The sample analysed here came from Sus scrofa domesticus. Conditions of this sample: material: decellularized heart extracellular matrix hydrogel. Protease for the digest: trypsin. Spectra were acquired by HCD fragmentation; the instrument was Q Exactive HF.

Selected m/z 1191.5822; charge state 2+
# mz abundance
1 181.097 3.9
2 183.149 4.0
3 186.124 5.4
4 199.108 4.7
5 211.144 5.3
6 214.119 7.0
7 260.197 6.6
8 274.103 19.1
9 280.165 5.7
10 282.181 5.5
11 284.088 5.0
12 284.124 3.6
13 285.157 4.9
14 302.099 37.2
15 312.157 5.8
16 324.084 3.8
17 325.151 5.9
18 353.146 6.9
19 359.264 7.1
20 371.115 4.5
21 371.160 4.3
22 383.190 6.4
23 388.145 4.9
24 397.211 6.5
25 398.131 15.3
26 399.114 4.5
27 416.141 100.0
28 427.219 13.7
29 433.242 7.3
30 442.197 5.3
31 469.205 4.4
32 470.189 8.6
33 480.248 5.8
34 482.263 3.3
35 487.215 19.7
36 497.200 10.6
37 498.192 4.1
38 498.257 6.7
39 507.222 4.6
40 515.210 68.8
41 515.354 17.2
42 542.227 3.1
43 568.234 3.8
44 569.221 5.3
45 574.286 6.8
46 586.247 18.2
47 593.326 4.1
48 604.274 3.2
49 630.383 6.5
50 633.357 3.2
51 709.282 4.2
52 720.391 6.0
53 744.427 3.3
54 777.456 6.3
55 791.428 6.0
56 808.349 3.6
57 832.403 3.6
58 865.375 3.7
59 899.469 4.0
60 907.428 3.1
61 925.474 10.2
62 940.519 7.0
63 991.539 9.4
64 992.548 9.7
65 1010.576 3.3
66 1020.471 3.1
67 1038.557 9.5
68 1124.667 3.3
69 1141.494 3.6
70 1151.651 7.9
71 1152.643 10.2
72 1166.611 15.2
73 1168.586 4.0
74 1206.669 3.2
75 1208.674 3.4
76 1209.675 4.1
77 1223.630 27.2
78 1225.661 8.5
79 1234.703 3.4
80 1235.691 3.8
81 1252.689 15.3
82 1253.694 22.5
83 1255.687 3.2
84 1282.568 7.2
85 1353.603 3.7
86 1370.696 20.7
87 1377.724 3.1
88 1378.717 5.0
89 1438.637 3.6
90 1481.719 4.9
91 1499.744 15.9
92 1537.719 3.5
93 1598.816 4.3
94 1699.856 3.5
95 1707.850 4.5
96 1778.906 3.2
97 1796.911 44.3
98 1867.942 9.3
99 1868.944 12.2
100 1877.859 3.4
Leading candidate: (cam)-DENVAPTVEFGPEYFDGVVIK (toss-up, 50%); DE(cam)NVAPTVEFGPEYFDGVVIK (long shot, 15%); D(cam)ENVAPTVEFGPEYFDGVVIK (long shot, 10%)
Same sequence; the site is what is uncertain.
Annotated peaks (first sequence): 260.20 = y2, 359.26 = y3, 515.35 = y5, 630.38 = y6, 777.46 = y7, 940.52 = y8, 1166.61 = y10, 1223.63 = y11, 1370.70 = y12, 1499.74 = y13, 1598.82 = y14, 1699.86 = y15, 1796.91 = y16, 1867.94 = y17, 302.10 = b2, 416.14 = b3, 515.21 = b4, 586.25 = b5, 1778.91 = y16-H2O, 925.47 = y17-H2O++, 284.09 = b2-H2O, 398.13 = b3-H2O, 399.11 = b3-NH3, 497.20 = b4-H2O, 568.23 = b5-H2O, 569.22 = b5-NH3, 274.10 = a2, 388.15 = a3, 487.22 = a4, 181.10 = PT-H2O internal, 186.12 = NV-CO internal, 199.11 = PT internal, 214.12 = NV internal, 284.12 = GPE internal, 285.16 = NVA internal, 427.22 = PTVE internal, 574.29 = PTVEF internal, 709.28 = PEYFDG internal, 1868.94 = y17 iso1